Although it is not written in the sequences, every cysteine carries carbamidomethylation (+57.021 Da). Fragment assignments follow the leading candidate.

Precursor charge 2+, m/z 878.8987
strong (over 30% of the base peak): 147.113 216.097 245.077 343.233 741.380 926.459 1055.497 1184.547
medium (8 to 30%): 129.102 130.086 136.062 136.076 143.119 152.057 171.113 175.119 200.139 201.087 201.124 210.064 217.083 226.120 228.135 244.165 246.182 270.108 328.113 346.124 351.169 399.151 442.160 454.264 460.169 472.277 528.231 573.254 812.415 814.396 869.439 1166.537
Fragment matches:
- 147.113: y1 +K
- 246.182: y2 +V
- 343.233: y3 +P
- 472.277: y4 +E
- 741.380: y7 +PGD
- 812.415: y8 +A
- 869.439: y9 +G
- 926.459: y10 +G
- 1055.497: y11 +E
- 1184.547: y12 +E
- 245.077: b2 +DE
- 346.124: b3 +T
- 460.169: b4 +N
- 573.254: b5 +I
- 129.102: y1-H2O
- 130.086: y1-NH3
- 454.264: y4-H2O
- 1166.537: y12-H2O
- 328.113: b3-H2O
- 442.160: b4-H2O
- 217.083: a2
- 200.139: internal NI-CO
- 216.097: internal TN
- 226.120: internal GAP
- 228.135: internal NI
- 270.108: internal PGD
- 399.151: internal PGDE
Peptide candidates: {"DETNIEEGGAPGDEPVK": 0.99}
Chemical formula: C72H113N19O32 | Calculated monoisotopic mass: 1755.7799 Da | Precursor mass error: +1.7 ppm | Intensity explained: 79% | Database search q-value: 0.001 | From protein: Caveolin-1 (cav-1, Q94051) | Taxon: Caenorhabditis elegans | Peptide ends: one end was not made by the enzyme | Order not shown by the fragments: D1-E2, P11-D13

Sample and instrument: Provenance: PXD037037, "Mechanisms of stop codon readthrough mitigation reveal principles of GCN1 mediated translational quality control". Organisms in this study: Caenorhabditis elegans and Homo sapiens. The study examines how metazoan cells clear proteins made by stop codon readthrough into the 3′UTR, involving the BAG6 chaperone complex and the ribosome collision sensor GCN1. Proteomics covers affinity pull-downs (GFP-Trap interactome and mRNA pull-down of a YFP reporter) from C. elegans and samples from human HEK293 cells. The sample was digested using trypsin. Fragmentation by HCD; spectra measured on Q Exactive HF.